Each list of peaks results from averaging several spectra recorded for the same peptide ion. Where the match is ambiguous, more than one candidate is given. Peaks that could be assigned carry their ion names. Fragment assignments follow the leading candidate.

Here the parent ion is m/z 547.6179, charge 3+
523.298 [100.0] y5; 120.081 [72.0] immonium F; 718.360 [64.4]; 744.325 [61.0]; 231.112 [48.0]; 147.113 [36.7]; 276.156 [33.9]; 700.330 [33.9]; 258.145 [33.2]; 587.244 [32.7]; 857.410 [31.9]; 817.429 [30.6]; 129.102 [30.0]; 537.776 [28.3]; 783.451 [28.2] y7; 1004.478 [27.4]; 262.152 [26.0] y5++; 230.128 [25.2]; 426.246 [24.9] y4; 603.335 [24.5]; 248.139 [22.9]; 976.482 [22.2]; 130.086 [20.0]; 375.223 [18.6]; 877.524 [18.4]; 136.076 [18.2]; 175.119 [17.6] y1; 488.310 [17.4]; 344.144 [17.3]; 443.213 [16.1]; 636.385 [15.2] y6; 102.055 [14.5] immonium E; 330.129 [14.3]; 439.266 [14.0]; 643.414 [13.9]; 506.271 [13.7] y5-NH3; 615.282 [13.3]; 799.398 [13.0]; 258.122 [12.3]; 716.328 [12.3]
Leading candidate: RN[Deamidated]ETNELFIPPGPR
Chance of being right: 50%
Next best: RNETN[Deamidated]ELFIPPGPR (confidence 40%)
Too few site-determining ions to place the modification firmly.

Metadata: The sample analysed here came from Escherichia coli. Spectra were acquired by HCD fragmentation.